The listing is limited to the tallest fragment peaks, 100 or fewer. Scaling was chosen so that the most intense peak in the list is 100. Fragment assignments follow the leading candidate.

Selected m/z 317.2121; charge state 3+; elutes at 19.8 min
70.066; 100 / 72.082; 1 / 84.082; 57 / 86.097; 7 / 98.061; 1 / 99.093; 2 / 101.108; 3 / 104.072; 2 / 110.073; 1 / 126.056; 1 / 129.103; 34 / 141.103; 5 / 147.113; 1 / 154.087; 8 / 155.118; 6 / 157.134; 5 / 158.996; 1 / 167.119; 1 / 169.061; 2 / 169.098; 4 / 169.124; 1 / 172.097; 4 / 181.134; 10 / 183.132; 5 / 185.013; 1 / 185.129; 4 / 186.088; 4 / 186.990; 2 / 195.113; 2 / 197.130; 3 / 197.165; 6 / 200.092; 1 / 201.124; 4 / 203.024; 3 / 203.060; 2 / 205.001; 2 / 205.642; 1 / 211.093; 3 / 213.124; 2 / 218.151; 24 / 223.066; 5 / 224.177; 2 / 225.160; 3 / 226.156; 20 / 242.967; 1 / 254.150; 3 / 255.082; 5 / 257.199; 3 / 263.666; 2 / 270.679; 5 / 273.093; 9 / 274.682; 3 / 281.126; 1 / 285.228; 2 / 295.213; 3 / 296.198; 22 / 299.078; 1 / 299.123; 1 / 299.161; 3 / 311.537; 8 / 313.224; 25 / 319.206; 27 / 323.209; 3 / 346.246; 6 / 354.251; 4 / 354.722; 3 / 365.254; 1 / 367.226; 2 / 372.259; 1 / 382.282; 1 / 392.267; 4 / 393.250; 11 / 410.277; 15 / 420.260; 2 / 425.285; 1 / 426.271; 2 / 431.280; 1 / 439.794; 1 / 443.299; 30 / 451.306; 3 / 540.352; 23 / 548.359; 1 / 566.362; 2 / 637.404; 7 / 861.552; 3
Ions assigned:
218.151 → y2 +KA
346.246 → y3 +K
443.299 → y4 +P
540.352 → y5 +P
270.679 → y5^2
637.404 → y6 +P
319.206 → y6^2
354.722 → y7^2 +A
313.224 → b3 +KLA
410.277 → b4 +P
205.642 → b4^2
201.124 → y2-NH3
425.285 → y4-H2O
426.271 → y4-NH3
224.177 → b2-H2O
225.160 → b2-NH3
295.213 → b3-H2O
296.198 → b3-NH3
392.267 → b4-H2O
393.250 → b4-NH3
197.130 → b4-NH3^2
101.108 → a1
285.228 → a3
382.282 → a4
311.537 → precursor-NH3^3
141.103 → int. AP-CO
157.134 → int. LA-CO
167.119 → int. PP-CO
169.098 → int. AP
185.129 → int. LA
195.113 → int. PP
226.156 → int. PK
257.199 → int. KK
323.209 → int. PPK
354.251 → int. PKK
420.260 → int. PPPK
451.306 → int. PPKK
548.359 → int. PPPKK
70.066 → immonium P
84.082 → immonium K-NH3
86.097 → immonium L/I
Hits:
- KLAPPPKKA, probability 0.99
Formula: C45H80N12O10 | Calculated mass: 948.6120 Da | Matched intensity: 75% | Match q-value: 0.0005 | Protein match: Astrocytic phosphoprotein PEA-15 (PEA15, Q15121) | Location: 122-130 | Organism: Homo sapiens | Observed mass: 948.614 Da | Residues whose order the peaks leave open: K1-L2, K8-A9

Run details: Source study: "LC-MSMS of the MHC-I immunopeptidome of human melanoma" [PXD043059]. Organism: Homo sapiens. Recorded for this sample: extract: MHC class I immunoprecipitated peptides. Digestion: none; peptides measured without protease treatment. Instrument = orbitrap.